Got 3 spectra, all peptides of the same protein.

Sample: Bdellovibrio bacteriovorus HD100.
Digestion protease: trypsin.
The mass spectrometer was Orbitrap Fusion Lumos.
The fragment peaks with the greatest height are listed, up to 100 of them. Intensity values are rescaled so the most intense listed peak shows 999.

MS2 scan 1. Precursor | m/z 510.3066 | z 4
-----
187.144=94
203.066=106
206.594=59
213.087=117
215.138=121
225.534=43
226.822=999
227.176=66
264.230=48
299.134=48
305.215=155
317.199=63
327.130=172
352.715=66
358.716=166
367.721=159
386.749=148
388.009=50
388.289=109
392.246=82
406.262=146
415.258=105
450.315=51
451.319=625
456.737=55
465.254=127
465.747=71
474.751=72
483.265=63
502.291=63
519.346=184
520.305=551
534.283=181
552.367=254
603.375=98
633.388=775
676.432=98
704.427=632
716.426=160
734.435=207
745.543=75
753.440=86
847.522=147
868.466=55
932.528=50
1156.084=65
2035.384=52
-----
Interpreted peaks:
451.319	y1 +K(tmtpro)
552.367	y2 +T
753.440	y4 +NS
868.466	y5 +D
483.265	y6++ +P
392.246	b1 +(tmtpro)-S
520.305	b2 +Q
633.388	b3 +I
734.435	b4 +T
847.522	b5 +I
474.751	y6-NH3++
502.291	b2-H2O
716.426	b4-H2O
327.130	internal PDN
305.215	intact tag
Peptide candidates:
  (tmtpro)-SQITIILPDNSTK(tmtpro): near certain

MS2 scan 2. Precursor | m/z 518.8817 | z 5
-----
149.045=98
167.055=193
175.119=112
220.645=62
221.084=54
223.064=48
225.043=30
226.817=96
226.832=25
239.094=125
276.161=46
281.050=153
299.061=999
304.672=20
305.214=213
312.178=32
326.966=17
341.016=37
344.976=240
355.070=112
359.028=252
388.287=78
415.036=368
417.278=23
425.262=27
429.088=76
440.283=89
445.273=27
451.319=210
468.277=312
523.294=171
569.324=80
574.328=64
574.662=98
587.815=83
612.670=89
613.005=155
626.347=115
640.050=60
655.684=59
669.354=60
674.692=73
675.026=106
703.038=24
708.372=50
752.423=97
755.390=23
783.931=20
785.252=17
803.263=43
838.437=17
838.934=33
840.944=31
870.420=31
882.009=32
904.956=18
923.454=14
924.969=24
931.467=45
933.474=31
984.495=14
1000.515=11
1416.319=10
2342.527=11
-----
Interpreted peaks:
175.119	y1 +R
312.178	y2 +H
425.262	y3 +L
752.423	y6 +PVM
523.294	y8++ +HR
587.815	y9++ +E
574.328	y11+++ +NK(tmtpro)
612.670	y12+++ +D
655.684	y13+++ +E
674.692	y14+++ +G
708.372	y15+++ +T
468.277	b1 +(tmtpro)-Y
569.324	b2 +T
626.347	b3 +G
755.390	b4 +E
870.420	b5 +D
440.283	a1
305.214	intact tag
574.662	y11+++ 13C
613.005	y12+++ 13C
675.026	y14+++ 13C
Peptide candidates:
  (tmtpro)-YTGEDNK(tmtpro)EHRPVMLHR: near certain

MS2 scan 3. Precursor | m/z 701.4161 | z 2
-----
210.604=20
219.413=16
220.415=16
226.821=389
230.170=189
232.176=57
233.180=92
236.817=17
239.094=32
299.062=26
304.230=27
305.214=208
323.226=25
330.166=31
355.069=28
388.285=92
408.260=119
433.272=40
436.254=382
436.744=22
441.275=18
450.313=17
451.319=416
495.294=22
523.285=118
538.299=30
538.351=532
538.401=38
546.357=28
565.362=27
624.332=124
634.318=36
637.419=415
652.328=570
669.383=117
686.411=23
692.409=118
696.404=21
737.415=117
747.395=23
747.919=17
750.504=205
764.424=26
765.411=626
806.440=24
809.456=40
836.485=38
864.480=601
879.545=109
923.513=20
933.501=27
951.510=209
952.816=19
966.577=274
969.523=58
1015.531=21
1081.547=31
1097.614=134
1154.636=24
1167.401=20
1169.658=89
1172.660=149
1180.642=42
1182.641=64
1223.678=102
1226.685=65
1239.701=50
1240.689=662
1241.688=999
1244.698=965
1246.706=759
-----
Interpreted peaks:
451.319	y1 +K(tmtpro)
538.351	y2 +S
637.419	y3 +V
750.504	y4 +I
879.545	y5 +E
966.577	y6 +S
436.254	b1 +(tmtpro)-M
523.285	b2 +S
652.328	b3 +E
765.411	b4 +I
864.480	b5 +V
951.510	b6 +S
634.318	b3-H2O
747.395	b4-H2O
933.501	b6-H2O
408.260	a1
495.294	a2
624.332	a3
737.415	a4
836.485	a5
923.513	a6
692.409	prec-H2O++
330.166	internal SEI
305.214	intact tag
Peptide candidates:
  (tmtpro)-MSEIVSK(tmtpro): near certain

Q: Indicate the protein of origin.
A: Threonine--tRNA ligase (thrS, Q6MML0).

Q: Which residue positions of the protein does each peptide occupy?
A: SQITIILPDNSTK (4-16), MSEIVSK (130-136), YTGEDNKEHRPVMLHR (505-520).

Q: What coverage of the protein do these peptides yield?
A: They cover 36 of 656 residues (5%).